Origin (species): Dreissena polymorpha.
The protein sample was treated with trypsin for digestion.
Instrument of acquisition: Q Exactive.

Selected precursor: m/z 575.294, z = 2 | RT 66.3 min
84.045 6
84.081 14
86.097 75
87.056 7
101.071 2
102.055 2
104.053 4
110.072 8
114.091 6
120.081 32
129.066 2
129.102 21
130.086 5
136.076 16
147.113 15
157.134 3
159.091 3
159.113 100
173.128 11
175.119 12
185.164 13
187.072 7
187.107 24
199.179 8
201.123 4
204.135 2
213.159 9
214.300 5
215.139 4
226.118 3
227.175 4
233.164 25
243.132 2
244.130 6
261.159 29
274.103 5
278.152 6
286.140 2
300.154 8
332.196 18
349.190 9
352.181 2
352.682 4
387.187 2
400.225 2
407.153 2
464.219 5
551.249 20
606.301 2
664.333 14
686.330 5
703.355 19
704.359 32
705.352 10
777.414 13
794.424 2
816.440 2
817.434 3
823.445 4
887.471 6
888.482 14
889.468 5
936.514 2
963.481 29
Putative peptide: SVGELISDAMK [very strong]
Modified residues: none
Protein: Heat shock protein 60 (DPMN_062056, A0A9D4HIY9)
Residues: 186-196
Protein's organism: Dreissena polymorpha
Measured neutral mass: 1148.573 Da
Fragment ions: 84.045 [imm. E-H2O]; 84.081 [imm. K-NH3]; 86.097 [imm. L/I]; 102.055 [imm. E]; 104.053 [imm. M]; 129.102 [y1-H2O]; 130.086 [y1-NH3]; 147.113 [y1]; 159.113 [a2]; 173.128 [internal IS-CO]; 187.072 [internal GE]; 187.107 [b2]; 199.179 [internal LI-CO]; 201.123 [internal IS]; 215.139 [internal EL-CO]; 226.118 [b3-H2O]; 227.175 [internal LI]; 243.132 [internal EL]; 244.130 [b3]; 274.103 [internal SDA]; 278.152 [y2]; 286.140 [internal VGE]; 300.154 [internal GEL]; 349.190 [y3]; 387.187 [internal ISDA]; 464.219 [y4]; 551.249 [y5]; 664.333 [y6]; 777.414 [y7]; 963.481 [y9]